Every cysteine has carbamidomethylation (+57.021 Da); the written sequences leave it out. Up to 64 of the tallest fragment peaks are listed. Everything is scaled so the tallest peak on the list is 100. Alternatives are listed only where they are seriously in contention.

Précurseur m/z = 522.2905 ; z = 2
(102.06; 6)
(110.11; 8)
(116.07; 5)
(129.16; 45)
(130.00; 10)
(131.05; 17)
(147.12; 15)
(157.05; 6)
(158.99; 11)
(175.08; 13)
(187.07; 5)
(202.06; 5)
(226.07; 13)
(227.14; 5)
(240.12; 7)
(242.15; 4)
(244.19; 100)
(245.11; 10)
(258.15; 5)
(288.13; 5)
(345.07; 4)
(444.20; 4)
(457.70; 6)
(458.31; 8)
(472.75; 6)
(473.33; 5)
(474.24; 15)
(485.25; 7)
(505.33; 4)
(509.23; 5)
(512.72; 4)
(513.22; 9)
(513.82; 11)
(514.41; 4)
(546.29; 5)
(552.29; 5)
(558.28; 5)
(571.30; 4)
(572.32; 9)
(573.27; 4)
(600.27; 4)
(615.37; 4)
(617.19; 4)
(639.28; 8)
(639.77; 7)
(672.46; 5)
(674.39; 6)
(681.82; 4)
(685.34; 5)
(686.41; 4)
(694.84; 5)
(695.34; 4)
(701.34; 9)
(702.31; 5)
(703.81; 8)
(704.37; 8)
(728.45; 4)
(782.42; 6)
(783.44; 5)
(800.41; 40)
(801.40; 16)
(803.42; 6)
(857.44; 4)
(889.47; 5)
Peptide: VSEKQLDPK
Confidence: secure, 99%
Chemical formula: C45H78N12O16; Theoretical neutral mass: 1042.5659 Da; Share of listed intensity explained: 50%; Precursor neutral mass: 1042.566 Da
Marked peaks:
129.16 y1-H2O
147.12 y1
158.99 a2
187.07 b2
226.07 y2-H2O
244.19 y2
288.13 a3
444.20 b4
513.22 precursor-H2O 2+
572.32 b5
573.27 b5 isotope
600.27 y5
685.34 b6
728.45 y6
782.42 b7-H2O
800.41 b7
801.40 b7 isotope
857.44 y7

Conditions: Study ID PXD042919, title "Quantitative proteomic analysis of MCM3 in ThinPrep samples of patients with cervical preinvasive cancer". Taxon: Homo sapiens. ThinPrep cell pellet lysed in RapiGest, sonicated, reduced, alkylated and trypsin-digested; nanoLC on PepMap C18 with 30 min gradient; DDA top-speed HCD on Orbitrap Fusion or Fusion Lumos; Mascot search. Conditions of this sample: material: cervical cytology cells (ThinPrep liquid-based sample); method: Orbitrap Fusion, DDA. The digest was prepared with trypsin. Fragment masses are of low resolution, good to about 0.5 m/z.